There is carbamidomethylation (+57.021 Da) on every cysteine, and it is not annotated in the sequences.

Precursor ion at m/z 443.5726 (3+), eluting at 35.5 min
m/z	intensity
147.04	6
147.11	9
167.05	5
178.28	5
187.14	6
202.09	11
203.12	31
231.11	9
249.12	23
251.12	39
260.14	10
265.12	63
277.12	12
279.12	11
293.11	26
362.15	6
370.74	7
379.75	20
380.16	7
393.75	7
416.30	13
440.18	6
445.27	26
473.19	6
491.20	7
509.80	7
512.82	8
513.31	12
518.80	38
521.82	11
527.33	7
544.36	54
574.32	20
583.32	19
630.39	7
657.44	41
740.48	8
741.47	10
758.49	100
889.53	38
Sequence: YEFMTIQRLK
Probability: 0.99
Alternative assignments: none close
Modifications: none; Formula: C61H97N15O16S; Intensity explained: 81%; Cleavages seen: 8 of 9; Source protein: Coiled-coil domain-containing protein 138 (CCDC138, Q96M89); Position in protein: 314-323; Stretches of unproven order: R8-L9
Peaks accounted for:
147.04	6	unassigned
147.11	9	y1+
167.05	5	unassigned
178.28	5	unassigned
187.14	6	unassigned
202.09	11	unassigned
203.12	31	unassigned
231.11	9	unassigned
249.12	23	EF-CO internal
251.12	39	FM-CO internal
260.14	10	unassigned
265.12	63	a2+
277.12	12	EF internal
279.12	11	FM internal
293.11	26	b2+
362.15	6	FMT-H2O internal
370.74	7	y6-H2O++
379.75	20	y6++
380.16	7	FMT internal
393.75	7	unassigned
416.30	13	y3+
440.18	6	b3+
445.27	26	y7++
473.19	6	unassigned
491.20	7	unassigned
509.80	7	y8-H2O++
512.82	8	unassigned
513.31	12	unassigned
518.80	38	y8++
521.82	11	unassigned
527.33	7	y4-NH3+
544.36	54	y4+
574.32	20	y9-H2O++
583.32	19	y9++
630.39	7	unassigned
657.44	41	y5+
740.48	8	y6-H2O+
741.47	10	y6-NH3+
758.49	100	y6+
889.53	38	y7+

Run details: Species in the dataset: Homo sapiens and Mus musculus. Conditions of this sample: genotype: JMJD5 catalytically dead mutant. Enzymatic digestion was performed using trypsin. Data were collected with HCD fragmentation on Orbitrap Fusion Lumos.